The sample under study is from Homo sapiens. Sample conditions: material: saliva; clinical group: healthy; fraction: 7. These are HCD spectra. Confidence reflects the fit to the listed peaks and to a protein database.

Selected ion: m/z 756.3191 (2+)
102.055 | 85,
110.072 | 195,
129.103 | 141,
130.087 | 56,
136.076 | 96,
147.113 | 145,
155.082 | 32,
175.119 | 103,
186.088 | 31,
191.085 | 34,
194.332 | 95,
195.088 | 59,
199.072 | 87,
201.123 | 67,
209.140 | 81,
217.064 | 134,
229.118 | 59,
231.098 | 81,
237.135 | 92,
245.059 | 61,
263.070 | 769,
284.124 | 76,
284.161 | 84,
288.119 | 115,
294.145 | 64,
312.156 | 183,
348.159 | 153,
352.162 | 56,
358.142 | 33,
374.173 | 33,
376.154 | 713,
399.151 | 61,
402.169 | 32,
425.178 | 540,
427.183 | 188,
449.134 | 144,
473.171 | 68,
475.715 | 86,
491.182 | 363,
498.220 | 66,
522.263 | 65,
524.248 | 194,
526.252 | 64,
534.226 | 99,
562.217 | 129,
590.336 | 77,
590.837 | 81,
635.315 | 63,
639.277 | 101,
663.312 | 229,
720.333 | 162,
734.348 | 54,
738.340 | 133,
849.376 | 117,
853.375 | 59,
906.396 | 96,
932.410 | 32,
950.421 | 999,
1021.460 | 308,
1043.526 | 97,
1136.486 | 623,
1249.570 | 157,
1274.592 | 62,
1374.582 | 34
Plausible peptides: {"M[+15.9949]DIDAPDVDVHGPD": "99%"}
PTMs: oxidation on M1 | Molecular formula: C62H94N16O26S | Error: -0.6 ppm | From protein: Neuroblast differentiation-associated protein AHNAK (AHNAK, Q09666) | Residues: 2030-2043 | Stretches of unproven order: M1-D2, P13-D14
Peak identities: 110.072 immonium H, 155.082 int(GP), 195.088 int(HG), 199.072 b2-CH4SO, 201.123 int(DI-CO), 209.140 int(VH-CO), 229.118 int(DI), 231.098 y2, 237.135 int(VH), 245.059 b2-H2O, 263.070 b2, 284.124 int(DAP), 288.119 y3, 312.156 b3-CH4SO, 348.159 a3, 352.162 int(DVH), 358.142 b3-H2O, 376.154 b3, 399.151 int(DAPD), 425.178 y4, 427.183 b4-CH4SO, 473.171 b4-H2O, 475.715 y9++, 491.182 b4, 498.220 b5-CH4SO, 524.248 y5, 526.252 int(PDVDV), 534.226 a5, 562.217 b5, 639.277 y6, 663.312 int(PDVDVH), 720.333 y7-H2O, 738.340 y7, 853.375 y8, 932.410 y9-H2O, 950.421 y9, 1021.460 y10, 1136.486 y11, 1249.570 y12